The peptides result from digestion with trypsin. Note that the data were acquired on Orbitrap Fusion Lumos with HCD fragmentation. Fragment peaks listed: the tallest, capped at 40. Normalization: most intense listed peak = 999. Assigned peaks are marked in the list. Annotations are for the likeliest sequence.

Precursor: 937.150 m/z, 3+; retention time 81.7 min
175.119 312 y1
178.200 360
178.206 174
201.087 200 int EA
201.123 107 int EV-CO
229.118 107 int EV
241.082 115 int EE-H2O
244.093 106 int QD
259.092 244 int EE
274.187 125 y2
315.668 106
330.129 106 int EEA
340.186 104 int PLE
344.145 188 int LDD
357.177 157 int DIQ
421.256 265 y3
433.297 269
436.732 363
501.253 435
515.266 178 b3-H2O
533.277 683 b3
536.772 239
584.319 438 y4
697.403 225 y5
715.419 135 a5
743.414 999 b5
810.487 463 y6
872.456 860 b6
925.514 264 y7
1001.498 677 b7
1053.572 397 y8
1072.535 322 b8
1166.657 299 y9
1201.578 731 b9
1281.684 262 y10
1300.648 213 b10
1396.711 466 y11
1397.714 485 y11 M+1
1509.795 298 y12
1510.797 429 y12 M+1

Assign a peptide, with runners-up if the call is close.
[TMT6plex]-ESSPLEEAEVLDDIQDLIYFVR (0.99)

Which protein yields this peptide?
Transport and Golgi organization protein 1 homolog (Mia3, Q8BI84), residues 989 to 1010.

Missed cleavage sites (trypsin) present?
None were missed.

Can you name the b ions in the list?
b3, b5, b6, b7, b8, b9 and b10.

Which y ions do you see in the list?
y1, y2, y3, y4, y5, y6, y7, y8, y9, y10, y11 and y12.